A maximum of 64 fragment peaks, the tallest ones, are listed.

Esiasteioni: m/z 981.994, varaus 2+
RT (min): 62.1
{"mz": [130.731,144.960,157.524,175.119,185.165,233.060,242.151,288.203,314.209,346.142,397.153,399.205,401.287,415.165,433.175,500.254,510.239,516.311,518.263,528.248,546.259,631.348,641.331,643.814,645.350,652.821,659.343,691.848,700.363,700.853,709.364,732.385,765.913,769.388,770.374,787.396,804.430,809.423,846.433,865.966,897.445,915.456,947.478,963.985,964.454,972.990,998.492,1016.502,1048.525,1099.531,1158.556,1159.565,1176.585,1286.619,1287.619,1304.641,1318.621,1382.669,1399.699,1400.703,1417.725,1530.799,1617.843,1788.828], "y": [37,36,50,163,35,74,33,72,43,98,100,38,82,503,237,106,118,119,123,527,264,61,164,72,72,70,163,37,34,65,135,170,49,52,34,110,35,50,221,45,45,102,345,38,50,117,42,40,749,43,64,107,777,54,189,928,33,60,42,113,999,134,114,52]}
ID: ECLSILQQTTNSEDLIR, probability 99%
Modifications: none; Chemical formula: C81H139N23O31S; Calculated monoisotopic mass: 1961.9728 Da; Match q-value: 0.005; Species: Schizosaccharomyces pombe
Fragment assignments: y1 +R (175.119); y2 +I (288.203); y3 +L (401.287); y4 +D (516.311); y5 +E (645.350); y6 +S (732.385); y7 +N (846.433); y8 +T (947.478); y9 +T (1048.525); y10 +Q (1176.585); y11 +Q (1304.641); y11^2 (652.821); y12 +L (1417.725); y12^2 (709.364); y13 +I (1530.799); y13^2 (765.913); y14 +S (1617.843); y14^2 (809.423); y15^2 +L (865.966); b2 +EC (233.060); b3 +L (346.142); b4 +S (433.175); b5 +I (546.259); b6 +L (659.343); b7 +Q (787.396); b8 +Q (915.456); b9 +T (1016.502); b12 +TNS (1318.621); y10-H2O (1158.556); y10-NH3 (1159.565); y11-H2O (1286.619); y11-NH3 (1287.619); y11-H2O^2 (643.814); y12-H2O (1399.699); y12-NH3 (1400.703); y12-H2O^2 (700.363); y12-NH3^2 (700.853); b4-H2O (415.165); b5-H2O (528.248); b6-H2O (641.331); b7-H2O (769.388); b7-NH3 (770.374); b8-H2O (897.445); b9-H2O (998.492); b10-H2O (1099.531); a5 (518.263); a6 (631.348); parent-H2O^2 (972.990); LQ internal (242.151); LSI internal (314.209)

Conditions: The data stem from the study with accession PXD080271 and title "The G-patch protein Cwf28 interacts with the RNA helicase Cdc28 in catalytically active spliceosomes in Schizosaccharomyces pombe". The sample was taken from Schizosaccharomyces pombe. Conditions of this sample: strain: h- cwf28-TAP::KanMX4; genotype: Cwf28 C-terminally TAP-tagged; material: tandem affinity purification eluate from cells; treatment: bait: Cwf28-TAP; medium: YE + 5S, 32 °C; extract: tandem affinity purification, tryptic digest. Enzymatic digestion was performed using trypsin. Precursors were fragmented using HCD; instrument: LTQ Orbitrap Elite.